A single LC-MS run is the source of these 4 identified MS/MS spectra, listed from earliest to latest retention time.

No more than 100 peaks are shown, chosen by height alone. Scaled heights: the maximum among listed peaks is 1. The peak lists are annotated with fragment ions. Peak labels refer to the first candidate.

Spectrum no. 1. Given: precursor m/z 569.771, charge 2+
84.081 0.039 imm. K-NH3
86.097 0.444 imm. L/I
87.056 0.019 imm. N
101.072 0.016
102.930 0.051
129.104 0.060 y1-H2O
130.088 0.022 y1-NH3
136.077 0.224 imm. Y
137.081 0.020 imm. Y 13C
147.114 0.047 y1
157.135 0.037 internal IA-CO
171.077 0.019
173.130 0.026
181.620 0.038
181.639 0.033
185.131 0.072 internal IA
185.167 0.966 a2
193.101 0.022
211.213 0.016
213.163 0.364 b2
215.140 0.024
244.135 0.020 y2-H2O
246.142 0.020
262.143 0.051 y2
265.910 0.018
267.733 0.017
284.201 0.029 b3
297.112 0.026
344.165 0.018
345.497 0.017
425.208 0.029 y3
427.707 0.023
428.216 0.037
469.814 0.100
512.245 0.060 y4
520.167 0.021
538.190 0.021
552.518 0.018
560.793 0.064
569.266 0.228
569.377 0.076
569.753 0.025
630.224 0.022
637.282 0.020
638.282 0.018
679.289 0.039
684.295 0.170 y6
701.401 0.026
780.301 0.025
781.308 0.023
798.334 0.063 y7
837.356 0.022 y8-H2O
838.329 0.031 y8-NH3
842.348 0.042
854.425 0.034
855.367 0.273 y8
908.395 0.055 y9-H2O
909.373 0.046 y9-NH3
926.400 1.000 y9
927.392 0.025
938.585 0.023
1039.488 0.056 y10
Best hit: VIAGNN[Deamidated]GSYDK
Confidence: fairly confident
Alternative assignments: none in contention
Matched intensity: 77% | Cleavages seen: 9 of 10 | Stretches of unproven order: N6-G7

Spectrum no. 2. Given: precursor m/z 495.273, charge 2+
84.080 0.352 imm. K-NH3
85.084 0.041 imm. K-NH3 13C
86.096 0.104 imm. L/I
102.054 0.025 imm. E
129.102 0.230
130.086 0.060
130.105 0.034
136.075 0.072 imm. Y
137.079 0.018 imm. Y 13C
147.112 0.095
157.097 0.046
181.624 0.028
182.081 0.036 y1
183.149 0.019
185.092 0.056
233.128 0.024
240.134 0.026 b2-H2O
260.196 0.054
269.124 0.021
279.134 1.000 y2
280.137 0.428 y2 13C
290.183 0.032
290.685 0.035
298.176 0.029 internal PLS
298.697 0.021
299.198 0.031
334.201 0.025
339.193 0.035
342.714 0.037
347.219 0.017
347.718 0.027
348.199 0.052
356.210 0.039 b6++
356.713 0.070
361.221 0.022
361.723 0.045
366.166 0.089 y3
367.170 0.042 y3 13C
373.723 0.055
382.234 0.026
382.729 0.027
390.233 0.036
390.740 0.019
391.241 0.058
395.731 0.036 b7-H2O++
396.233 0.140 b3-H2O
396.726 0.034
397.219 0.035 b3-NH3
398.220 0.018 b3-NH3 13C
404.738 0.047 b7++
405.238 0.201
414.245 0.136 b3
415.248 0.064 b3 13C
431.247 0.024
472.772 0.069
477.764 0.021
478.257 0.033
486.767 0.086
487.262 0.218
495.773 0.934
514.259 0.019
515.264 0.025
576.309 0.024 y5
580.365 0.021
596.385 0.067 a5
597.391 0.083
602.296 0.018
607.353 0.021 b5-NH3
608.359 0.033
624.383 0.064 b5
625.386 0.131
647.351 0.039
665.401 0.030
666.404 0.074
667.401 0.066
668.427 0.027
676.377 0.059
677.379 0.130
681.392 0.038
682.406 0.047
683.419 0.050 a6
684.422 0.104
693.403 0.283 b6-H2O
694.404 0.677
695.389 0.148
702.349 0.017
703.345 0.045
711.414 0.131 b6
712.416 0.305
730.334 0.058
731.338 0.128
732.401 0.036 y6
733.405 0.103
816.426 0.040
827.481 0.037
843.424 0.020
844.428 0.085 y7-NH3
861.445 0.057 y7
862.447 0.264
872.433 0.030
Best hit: KERPLSPY
Confidence: confident
Alternative assignments: none in contention
Matched intensity: 38% | Cleavages seen: 6 of 7 | Stretches of unproven order: P4-L5

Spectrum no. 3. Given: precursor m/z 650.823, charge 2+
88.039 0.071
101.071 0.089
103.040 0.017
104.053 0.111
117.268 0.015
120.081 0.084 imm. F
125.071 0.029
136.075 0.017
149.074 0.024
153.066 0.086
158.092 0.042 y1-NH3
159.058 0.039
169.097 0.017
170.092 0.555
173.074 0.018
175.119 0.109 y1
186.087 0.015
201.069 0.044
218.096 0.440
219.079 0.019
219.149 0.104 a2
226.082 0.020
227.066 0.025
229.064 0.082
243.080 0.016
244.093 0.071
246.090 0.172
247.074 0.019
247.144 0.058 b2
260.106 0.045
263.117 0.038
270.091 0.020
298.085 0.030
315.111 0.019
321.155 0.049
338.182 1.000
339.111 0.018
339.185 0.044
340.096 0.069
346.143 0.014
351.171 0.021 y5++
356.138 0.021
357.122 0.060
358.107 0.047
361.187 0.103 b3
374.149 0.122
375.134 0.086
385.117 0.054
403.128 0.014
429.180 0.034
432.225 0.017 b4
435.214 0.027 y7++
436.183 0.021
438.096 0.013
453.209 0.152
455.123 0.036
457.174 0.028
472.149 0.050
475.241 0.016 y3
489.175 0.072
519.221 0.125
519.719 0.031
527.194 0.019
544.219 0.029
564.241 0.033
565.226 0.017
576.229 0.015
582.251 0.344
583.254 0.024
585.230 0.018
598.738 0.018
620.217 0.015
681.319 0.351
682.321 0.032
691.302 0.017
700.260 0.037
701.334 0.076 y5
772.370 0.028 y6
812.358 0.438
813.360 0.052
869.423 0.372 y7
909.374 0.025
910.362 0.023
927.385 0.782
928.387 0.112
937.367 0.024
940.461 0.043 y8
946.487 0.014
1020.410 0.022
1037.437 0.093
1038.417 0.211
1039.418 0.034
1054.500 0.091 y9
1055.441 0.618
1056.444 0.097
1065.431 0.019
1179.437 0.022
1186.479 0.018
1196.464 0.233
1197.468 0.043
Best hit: FVNAPAPEWNR
Confidence: fairly confident
Alternative assignments: none in contention
Matched intensity: 13% | Cleavages seen: 7 of 10 | Stretches of unproven order: F1-V2, P7-E8, W9-N10

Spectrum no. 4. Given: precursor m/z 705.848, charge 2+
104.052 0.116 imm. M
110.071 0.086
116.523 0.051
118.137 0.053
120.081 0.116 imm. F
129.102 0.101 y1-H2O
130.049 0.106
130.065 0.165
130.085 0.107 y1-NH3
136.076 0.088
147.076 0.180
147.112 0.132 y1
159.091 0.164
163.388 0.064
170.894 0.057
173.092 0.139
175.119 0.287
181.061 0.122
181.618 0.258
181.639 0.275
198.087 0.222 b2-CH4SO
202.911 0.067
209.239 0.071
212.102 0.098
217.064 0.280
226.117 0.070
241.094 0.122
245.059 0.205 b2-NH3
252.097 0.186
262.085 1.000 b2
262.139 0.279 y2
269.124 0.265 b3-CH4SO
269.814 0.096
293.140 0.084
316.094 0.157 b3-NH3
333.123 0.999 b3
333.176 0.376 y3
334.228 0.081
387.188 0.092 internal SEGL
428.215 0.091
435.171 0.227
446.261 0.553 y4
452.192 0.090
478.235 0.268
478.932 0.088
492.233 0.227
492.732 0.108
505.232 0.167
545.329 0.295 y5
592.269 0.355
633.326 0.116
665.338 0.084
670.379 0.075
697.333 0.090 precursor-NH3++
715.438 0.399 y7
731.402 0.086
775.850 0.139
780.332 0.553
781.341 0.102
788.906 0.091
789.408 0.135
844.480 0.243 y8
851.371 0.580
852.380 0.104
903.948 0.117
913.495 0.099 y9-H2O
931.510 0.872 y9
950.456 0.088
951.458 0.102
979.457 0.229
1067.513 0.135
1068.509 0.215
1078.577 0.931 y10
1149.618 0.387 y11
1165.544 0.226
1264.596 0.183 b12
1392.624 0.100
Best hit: M[Oxidation]NAFSEGLVLADK
Confidence: confident
Alternative assignments: none in contention
Matched intensity: 50% | Cleavages seen: 10 of 12 | Stretches of unproven order: M1-N2, G7-L8

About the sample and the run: This sample is of Arabidopsis thaliana origin. The proteins underwent trypsin digestion. These are HCD spectra acquired on Orbitrap Fusion.